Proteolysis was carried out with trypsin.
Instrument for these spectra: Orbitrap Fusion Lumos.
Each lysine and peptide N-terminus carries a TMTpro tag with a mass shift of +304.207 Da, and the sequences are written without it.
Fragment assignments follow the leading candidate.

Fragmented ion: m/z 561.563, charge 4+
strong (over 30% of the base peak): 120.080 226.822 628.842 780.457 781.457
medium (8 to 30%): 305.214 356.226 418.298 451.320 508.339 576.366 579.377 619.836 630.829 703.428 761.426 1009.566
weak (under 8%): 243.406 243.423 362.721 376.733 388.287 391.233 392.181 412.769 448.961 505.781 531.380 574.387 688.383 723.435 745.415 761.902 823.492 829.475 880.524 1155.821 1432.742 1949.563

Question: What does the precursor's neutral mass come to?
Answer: It is 2242.223 Da, since (m/z − 1.00728) × 4 gives that value.

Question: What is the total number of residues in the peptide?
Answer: Residues: 15.

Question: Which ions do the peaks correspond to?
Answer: {"imm. F": 120.080, "whole tag": 305.214, "b4^2+": 356.226, "b5^2+": 412.769, "b1": 418.298, "y1": 451.320, "y2": 508.339, "b3": 574.387, "y3": 579.377, "b9-18^2+": 619.836, "b9^2+": 628.842}

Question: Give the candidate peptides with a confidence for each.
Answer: LVGHLSTEDFFNAGK, 0.99

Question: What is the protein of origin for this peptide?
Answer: YCE I like family protein (Bd2001, Q6MLK7), residues 88 to 102.

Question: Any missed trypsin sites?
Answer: No, none.